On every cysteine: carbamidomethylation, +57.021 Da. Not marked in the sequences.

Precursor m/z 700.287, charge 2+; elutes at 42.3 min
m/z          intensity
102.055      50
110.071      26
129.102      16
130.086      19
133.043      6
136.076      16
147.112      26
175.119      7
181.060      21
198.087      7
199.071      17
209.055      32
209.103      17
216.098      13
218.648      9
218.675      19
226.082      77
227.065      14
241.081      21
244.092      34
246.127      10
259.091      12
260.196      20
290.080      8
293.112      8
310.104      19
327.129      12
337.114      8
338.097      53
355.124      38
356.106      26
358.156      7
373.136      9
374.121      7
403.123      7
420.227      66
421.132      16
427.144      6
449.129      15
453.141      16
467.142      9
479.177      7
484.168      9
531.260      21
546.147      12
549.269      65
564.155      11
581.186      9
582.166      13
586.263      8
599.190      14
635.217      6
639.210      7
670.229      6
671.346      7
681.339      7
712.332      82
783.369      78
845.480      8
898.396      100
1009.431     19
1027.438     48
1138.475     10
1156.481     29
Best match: ENEEDAYECLK - high, 99%
Modified residues: only the fixed ones | Elemental formula: C57H86N14O25S | Calculated mass: 1398.5609 Da | Explained intensity: 71% | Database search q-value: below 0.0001 | Species: Drosophila melanogaster | Stretches of unproven order: E1-N2
Fragment matches: 102.055 [a1], 129.102 [y1-H2O], 130.086 [y1-NH3], 133.043 [immonium C(cam)], 136.076 [immonium Y], 147.112 [y1], 216.098 [a2], 226.082 [b2-H2O], 227.065 [b2-NH3], 241.081 [int. EE-H2O], 244.092 [b2], 259.091 [int. EE], 260.196 [y2], 290.080 [int. EC], 293.112 [int. YE], 355.124 [b3-H2O], 356.106 [b3-NH3], 373.136 [b3], 374.121 [int. EED], 420.227 [y3], 453.141 [int. YEC], 479.177 [int. EDAY], 484.168 [b4-H2O], 531.260 [y4-H2O], 549.269 [y4], 599.190 [b5-H2O], 670.229 [b6-H2O], 712.332 [y5], 783.369 [y6], 898.396 [y7], 1009.431 [y8-H2O], 1027.438 [y8], 1138.475 [y9-H2O], 1156.481 [y9]

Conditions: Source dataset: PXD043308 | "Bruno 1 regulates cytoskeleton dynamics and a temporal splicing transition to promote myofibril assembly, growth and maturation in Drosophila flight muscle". The sample under study is from Drosophila melanogaster. Recorded for this sample: material: flight muscle. Peptides were produced with trypsin as the protease. Fragmentation by HCD; spectra measured on Q Exactive HF.